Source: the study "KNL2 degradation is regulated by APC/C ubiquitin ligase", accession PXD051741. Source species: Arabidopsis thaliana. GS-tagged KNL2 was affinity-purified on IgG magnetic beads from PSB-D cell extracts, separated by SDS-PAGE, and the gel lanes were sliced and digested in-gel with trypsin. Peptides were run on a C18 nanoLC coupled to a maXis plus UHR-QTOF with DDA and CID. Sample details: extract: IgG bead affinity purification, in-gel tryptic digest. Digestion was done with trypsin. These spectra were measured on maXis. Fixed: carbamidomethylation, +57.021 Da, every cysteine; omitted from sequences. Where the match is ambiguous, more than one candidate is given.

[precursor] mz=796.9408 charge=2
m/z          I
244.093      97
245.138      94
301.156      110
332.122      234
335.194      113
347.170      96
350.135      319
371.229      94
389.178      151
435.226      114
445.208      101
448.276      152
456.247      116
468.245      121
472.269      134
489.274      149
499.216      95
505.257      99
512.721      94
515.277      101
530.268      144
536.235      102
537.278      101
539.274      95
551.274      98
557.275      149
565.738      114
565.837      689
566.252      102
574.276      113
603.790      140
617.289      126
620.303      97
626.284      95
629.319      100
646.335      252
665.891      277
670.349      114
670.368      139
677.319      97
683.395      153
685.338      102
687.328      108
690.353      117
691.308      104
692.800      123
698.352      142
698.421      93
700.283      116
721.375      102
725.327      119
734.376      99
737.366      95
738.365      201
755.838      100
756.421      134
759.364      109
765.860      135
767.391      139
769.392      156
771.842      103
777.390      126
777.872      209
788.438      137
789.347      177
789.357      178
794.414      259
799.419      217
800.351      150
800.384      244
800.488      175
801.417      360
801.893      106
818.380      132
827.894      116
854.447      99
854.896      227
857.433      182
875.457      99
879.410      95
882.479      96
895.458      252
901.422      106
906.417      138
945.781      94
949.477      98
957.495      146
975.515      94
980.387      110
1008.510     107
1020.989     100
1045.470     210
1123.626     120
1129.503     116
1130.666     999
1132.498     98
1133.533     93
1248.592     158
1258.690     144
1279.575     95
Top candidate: FDSLPHVVHILTSK
Estimated confidence: good
Elemental formula: C74H117N19O20
Share of listed intensity explained: 25%
Bond coverage: 6 of 13
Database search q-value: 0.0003
Neutral mass: 1591.867 Da
Order taken from the database: F1-D2, P5-V8, H9-I10, T12-K14
Peak labels: 335.194 (y3), 448.276 (y4), 698.421 (y6), 1130.666 (y10), 565.837 (y10(2+)), 665.891 (y12(2+)), 350.135 (b3), 895.458 (b8), 1258.690 (b11), 332.122 (b3-H2O), 445.208 (b4-H2O), 788.438 (parent-NH3(2+)), 683.395 (int. PHVVHI)